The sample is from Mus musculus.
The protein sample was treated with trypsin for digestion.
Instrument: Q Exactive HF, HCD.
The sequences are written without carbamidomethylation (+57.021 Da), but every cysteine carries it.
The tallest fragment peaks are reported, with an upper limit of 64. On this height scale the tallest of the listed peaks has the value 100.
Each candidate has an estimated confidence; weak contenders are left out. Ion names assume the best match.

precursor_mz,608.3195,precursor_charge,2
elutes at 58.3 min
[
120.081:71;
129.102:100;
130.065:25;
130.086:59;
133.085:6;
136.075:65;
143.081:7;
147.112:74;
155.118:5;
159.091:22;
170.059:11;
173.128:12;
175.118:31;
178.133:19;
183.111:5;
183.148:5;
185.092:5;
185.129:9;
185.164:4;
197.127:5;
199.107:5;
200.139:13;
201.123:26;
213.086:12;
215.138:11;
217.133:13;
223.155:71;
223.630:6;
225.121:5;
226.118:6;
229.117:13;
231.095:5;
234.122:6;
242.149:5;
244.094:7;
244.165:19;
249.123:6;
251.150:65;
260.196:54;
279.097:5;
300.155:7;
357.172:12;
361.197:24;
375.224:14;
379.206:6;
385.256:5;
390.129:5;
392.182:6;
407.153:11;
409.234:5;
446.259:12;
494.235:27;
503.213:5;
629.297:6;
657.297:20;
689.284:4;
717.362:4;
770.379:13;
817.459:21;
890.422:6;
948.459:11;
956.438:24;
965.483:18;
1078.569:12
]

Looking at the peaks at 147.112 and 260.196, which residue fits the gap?
Gap: 113.084 | Match: leucine or isoleucine (L/I) | Residue mass: 113.084

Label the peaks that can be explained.
y1 147.112 | y2 260.196 | y3 375.224 | y4 446.259 | y8 965.483 | y9 1078.569 | b2 251.150 | b3 379.206 | b4 494.235 | b5 657.297 | b6 770.379 | b8 956.438 | y1-18 129.102 | y1-17 130.086 | y8-17 948.459 | b3-18 361.197 | a2 223.155 | a5 629.297 | int. LA 185.129 | int. DL-28 201.123 | int. DL 229.117 | int. LQ 242.149 | int. QD 244.094 | int. DY 279.097 | int. LAD 300.155 | int. LQD 357.172 | int. DYL 392.182 | int. QDY 407.153 | Y immonium 136.075

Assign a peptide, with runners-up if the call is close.
HLQDYLADLK (99%)

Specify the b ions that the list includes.
b2, b3, b4, b5, b6 and b8.

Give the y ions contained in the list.
y1, y2, y3, y4, y8 and y9.